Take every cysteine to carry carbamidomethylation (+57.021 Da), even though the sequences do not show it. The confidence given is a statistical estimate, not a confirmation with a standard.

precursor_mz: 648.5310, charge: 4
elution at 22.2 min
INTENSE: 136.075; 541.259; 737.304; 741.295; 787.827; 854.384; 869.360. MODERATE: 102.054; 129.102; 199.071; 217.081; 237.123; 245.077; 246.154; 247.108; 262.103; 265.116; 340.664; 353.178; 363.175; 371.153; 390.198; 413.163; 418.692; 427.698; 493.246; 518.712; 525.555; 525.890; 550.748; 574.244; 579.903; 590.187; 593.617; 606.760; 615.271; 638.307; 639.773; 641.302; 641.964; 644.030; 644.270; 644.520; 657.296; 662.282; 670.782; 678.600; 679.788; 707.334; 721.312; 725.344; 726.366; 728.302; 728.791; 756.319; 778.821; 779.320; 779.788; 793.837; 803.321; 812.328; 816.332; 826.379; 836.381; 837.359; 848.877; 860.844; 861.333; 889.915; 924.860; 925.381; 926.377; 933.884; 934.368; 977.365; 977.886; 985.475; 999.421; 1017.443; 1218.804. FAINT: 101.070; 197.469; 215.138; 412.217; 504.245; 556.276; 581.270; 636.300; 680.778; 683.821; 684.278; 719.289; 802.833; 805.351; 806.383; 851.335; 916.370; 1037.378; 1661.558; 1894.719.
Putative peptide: KPGEEPSEYTDEEDTKDHNKQD, probability 0.99
Modifications: none; Theoretical neutral mass: 2590.0943 Da; Precursor error: +0.2 ppm; Source protein: Membrane-associated progesterone receptor component 2 (PGRMC2, O15173); Position in protein: 202-223; Species: Homo sapiens; Neutral mass: 2590.095 Da; Order taken from the database: K1-E4, T15-K16, Q21-D22
What each peak is:
262.103 → y2
390.198 → y3
504.245 → y4
641.302 → y5
756.319 → y6
985.475 → y8
493.246 → y8^2
550.748 → y9^2
615.271 → y10^2
679.788 → y11^2
737.304 → y12^2
787.827 → y13^2
525.555 → y13^3
869.360 → y14^2
579.903 → y14^3
933.884 → y15^2
684.278 → y17^3
412.217 → b4
541.259 → b5
638.307 → b6
725.344 → b7
363.175 → b7^2
854.384 → b8
427.698 → b8^2
1017.443 → b9
245.077 → y2-NH3
606.760 → y10-NH3^2
670.782 → y11-H2O^2
728.302 → y12-H2O^2
728.791 → y12-NH3^2
778.821 → y13-H2O^2
779.320 → y13-NH3^2
860.844 → y14-NH3^2
925.381 → y15-NH3^2
707.334 → b7-H2O
836.381 → b8-H2O
837.359 → b8-NH3
418.692 → b8-H2O^2
644.030 → prec-H2O^4
644.270 → prec-NH3^4
199.071 → internal-SE-H2O
217.081 → internal-SE
237.123 → internal-YT-CO
247.108 → internal-YT-H2O
265.116 → internal-YT
413.163 → internal-PGEE
101.070 → immonium Q
102.054 → immonium E
136.075 → immonium Y
525.890 → y13^3 M+1
644.520 → prec-NH3^4 M+1

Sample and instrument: Derived from Homo sapiens. The method of fragmentation was HCD.